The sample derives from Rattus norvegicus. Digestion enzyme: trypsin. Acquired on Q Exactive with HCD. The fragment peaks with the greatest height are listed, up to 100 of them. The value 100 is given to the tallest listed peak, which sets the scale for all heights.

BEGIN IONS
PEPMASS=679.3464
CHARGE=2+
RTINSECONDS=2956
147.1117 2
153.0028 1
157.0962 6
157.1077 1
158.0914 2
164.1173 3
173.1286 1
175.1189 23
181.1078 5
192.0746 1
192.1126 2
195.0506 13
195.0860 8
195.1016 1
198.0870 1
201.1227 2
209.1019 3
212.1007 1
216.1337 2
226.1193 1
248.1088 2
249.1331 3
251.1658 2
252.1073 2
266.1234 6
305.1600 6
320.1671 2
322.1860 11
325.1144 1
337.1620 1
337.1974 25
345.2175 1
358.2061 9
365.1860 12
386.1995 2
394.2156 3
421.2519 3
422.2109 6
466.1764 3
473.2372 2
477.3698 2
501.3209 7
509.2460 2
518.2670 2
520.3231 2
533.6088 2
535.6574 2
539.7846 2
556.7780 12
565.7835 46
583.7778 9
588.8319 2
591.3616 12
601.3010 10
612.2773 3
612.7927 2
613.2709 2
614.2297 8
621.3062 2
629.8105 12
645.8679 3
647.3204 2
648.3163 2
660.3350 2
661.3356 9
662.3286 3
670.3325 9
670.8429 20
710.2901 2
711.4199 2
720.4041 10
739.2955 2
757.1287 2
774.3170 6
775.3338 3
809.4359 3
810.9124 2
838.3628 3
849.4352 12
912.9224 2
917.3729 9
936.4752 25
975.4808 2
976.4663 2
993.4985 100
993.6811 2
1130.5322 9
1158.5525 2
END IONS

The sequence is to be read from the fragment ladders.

Precursor at m/z 679.3464 and 2+, hence neutral mass 1356.678 Da.

For the y series, read from the C-terminus and start from water plus a proton (19.018):
y1 175.1189: +156.1011 = R
y2 322.1860: +147.0671 = F
y3 421.2519: +99.0659 = V
y4 520.3231: +99.0712 = V
y5 591.3616: +71.0385 = A
y6 720.4041: +129.0425 = E
y7 849.4352: +129.0311 = E
y8 936.4752: +87.0400 = S
y9 993.4985: +57.0233 = G
Intact peptide (MH+) less the final y ion: 364.19 = residues not identified by this step

b-ion ladder, read starting at the N-terminus, from a single proton (1.007):
b? 157.0962: +156.0889 = maybe R, or G + V; order not shown
b? 365.1860: +208.0898 = maybe A + H; order not shown
b? 422.2109: +57.0249 = G
b? 509.2460: +87.0351 = S
b? 838.3628: +329.1168 = residues not identified by this step

The steps fix {156.0889}{208.0898}GSEEAVVFR, where a mass stands for residues that they leave open.

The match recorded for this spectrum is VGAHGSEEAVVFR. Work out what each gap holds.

Gap 156.0889 -> VG (156.090)
Gap 208.0898 -> AH (208.096)
Its calculated mass is 1356.679 Da, and the precursor gives 1356.678.

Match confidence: confident
Annotated peaks: {"b2": 157.0962, "y1-H2O": 157.1077, "y1-NH3": 158.0914, "y1": 175.1189, "int. AH-CO": 181.1078, "int. HG": 195.0860, "int. AH": 209.1019, "int. GAH": 266.1234, "y2-NH3": 305.1600, "y2": 322.1860, "a4": 337.1974, "b4": 365.1860, "a5": 394.2156, "y3": 421.2519, "b5": 422.2109, "b6": 509.2460, "y4": 520.3231, "y10-H2O(2+)": 556.7780, "y10(2+)": 565.7835, "y5": 591.3616, "y11(2+)": 601.3010, "y12-NH3(2+)": 621.3062, "y12(2+)": 629.8105, "precursor-H2O(2+)": 670.3325, "precursor-NH3(2+)": 670.8429, "y6": 720.4041, "b9": 838.3628, "y7": 849.4352, "y8": 936.4752, "y9-H2O": 975.4808, "y9-NH3": 976.4663, "y9": 993.4985}